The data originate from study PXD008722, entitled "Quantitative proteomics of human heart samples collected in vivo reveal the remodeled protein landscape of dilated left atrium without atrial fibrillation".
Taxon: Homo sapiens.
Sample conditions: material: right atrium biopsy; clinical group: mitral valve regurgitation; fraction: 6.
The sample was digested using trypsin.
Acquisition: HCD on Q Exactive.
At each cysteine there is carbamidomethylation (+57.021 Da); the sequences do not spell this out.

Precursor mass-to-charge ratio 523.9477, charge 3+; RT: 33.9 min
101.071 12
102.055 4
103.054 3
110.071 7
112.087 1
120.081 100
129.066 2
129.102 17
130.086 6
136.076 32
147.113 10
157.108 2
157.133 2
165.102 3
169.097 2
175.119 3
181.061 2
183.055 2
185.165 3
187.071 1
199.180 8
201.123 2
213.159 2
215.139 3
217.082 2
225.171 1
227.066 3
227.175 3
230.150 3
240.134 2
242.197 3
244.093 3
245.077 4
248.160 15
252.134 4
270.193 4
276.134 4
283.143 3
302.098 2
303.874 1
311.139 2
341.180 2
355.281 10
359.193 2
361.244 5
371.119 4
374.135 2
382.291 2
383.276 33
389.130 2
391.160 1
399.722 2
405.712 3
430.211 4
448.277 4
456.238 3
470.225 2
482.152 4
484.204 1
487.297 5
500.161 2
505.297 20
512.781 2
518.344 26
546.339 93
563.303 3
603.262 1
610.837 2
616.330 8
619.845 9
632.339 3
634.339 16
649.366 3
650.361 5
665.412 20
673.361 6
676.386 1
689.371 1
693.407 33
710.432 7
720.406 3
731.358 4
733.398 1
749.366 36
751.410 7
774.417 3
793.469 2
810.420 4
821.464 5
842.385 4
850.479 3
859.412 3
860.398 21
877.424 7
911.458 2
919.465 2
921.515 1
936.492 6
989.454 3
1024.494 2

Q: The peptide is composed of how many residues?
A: 13 residues long.

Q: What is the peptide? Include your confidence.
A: RIIYFQDEGSLTK 99%

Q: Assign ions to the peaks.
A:
m/z 120.081: imm(F)
m/z 546.339: b4
m/z 749.366: y7
m/z 383.276: b3
m/z 693.407: b5
m/z 136.076: imm(Y)
m/z 518.344: a4
m/z 860.398: y8-NH3
m/z 505.297: y5
m/z 665.412: a5
m/z 129.102: y1-H2O
m/z 634.339: y6
m/z 248.160: y2
m/z 101.071: imm(Q)
m/z 147.113: y1
m/z 355.281: a3
m/z 199.180: int(II-CO)
m/z 616.330: y6-H2O
m/z 877.424: y8
m/z 936.492: b7
m/z 130.086: y1-NH3
m/z 361.244: y3
m/z 821.464: b6
m/z 102.055: imm(E)
m/z 430.211: y8-H2O^2+
m/z 270.193: b2
m/z 245.077: int(DE)
m/z 448.277: y4
m/z 276.134: int(FQ)
m/z 731.358: y7-H2O
m/z 244.093: int(QD)
m/z 283.143: int(YF-CO)
m/z 230.150: y2-H2O
m/z 859.412: y8-H2O
m/z 227.066: int(DE-H2O)
m/z 215.139: int(LT)
m/z 227.175: int(II)
m/z 242.197: a2
m/z 217.082: int(DE-CO)
m/z 389.130: int(DEGS)
m/z 359.193: int(GSLT)
m/z 302.098: int(DEG)
m/z 793.469: a6
m/z 311.139: int(YF)
m/z 919.465: b7-NH3
m/z 1024.494: y9
m/z 201.123: int(SL)
m/z 187.071: int(EG)
m/z 676.386: b5-NH3
m/z 112.087: imm(R-NH3)
m/z 391.160: int(FQD)

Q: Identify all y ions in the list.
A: y1, y2, y3, y4, y5, y6, y7, y8 and y9.

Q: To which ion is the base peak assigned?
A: m/z 120.081 represents imm(F), namely the immonium ion of phenylalanine.